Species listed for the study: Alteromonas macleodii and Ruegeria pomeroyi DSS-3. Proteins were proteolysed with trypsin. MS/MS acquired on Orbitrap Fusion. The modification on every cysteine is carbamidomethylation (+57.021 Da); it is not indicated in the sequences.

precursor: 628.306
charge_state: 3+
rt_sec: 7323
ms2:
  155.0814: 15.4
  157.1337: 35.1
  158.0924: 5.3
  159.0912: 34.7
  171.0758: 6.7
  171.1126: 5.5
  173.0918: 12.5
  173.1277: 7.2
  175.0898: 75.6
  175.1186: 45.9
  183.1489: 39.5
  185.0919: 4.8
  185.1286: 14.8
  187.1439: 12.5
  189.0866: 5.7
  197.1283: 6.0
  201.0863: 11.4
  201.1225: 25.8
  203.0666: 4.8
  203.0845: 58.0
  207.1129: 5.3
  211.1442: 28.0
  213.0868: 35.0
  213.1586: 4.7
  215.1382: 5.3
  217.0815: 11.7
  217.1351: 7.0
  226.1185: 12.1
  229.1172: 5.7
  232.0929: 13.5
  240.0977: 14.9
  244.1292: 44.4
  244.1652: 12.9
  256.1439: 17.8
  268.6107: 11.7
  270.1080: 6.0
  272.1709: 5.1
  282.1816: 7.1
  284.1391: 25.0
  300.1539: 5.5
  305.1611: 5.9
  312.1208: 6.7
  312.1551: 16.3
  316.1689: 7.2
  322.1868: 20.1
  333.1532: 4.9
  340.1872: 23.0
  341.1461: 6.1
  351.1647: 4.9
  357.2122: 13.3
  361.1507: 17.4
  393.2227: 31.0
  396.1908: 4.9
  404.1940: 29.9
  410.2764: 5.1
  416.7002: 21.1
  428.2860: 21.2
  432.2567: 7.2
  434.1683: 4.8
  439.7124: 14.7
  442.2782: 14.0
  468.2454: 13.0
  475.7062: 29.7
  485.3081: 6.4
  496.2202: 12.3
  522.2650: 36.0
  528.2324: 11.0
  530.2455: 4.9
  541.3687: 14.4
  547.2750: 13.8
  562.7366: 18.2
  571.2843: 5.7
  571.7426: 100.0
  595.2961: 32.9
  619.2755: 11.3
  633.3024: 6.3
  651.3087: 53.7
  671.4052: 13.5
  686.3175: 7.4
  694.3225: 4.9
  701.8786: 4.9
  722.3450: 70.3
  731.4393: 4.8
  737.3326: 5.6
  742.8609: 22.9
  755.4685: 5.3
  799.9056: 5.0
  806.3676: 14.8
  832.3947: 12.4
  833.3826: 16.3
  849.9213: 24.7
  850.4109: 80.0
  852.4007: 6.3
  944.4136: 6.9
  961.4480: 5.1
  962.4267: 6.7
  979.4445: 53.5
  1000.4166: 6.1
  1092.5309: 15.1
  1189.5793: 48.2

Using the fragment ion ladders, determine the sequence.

The precursor m/z of 628.306 at charge 3+ translates to a neutral mass of 1881.896 Da.

y series | from C-terminus | start H2O + H+ (19.018):
y1 175.1186: +156.1008 = R
y2 322.1868: +147.0682 = F
y3 393.2227: +71.0359 = A
y4 522.2650: +129.0423 = E
y5 651.3087: +129.0437 = E
y6 722.3450: +71.0363 = A
y7 850.4109: +128.0659 = Q
y8 979.4445: +129.0336 = E
y9 1092.5309: +113.0864 = L/I
y10 1189.5793: +97.0484 = P
The gap from the last y ion to the whole peptide (MH+) is 693.32, which corresponds to unidentified residues

b ions read from the N-terminal end; the starting point is a proton (1.007):
b2 203.0845: +202.0772 = possibly A + M, or D + S, or T + T (order not shown)
b3 316.1689: +113.0844 = L/I
b(n) 694.3225: +378.1536 = unidentified residues

Sequence with mass gaps: [202.0772]L[378.1536]PLEQAEEAFR. L stands for leucine or isoleucine, which have the same mass.

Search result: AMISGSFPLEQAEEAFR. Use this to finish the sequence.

The gap of 202.0772 is AM, calculated 202.078.
The gap of 378.1536 is SGSF, calculated 378.154.
Whole peptide: calculated 1881.893 Da, measured 1881.896.

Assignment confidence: secure, 99%
Explained peaks: y_1-NH3 (158.0924), a_2 (175.0898), y_1 (175.1186), b_2 (203.0845), int SGS (232.0929), y_2-NH3 (305.1611), b_3 (316.1689), y_2 (322.1868), int PLE (340.1872), y_3 (393.2227), y_7-H2O++ (416.7002), int PLEQ (468.2454), y_4 (522.2650), y_10++ (595.2961), y_5-H2O (633.3024), y_5 (651.3087), b_7 (694.3225), y_6 (722.3450), y_7-H2O (832.3947), y_7-NH3 (833.3826), y_7 (850.4109), y_8-NH3 (962.4267), y_8 (979.4445), y_9 (1092.5309), y_10 (1189.5793)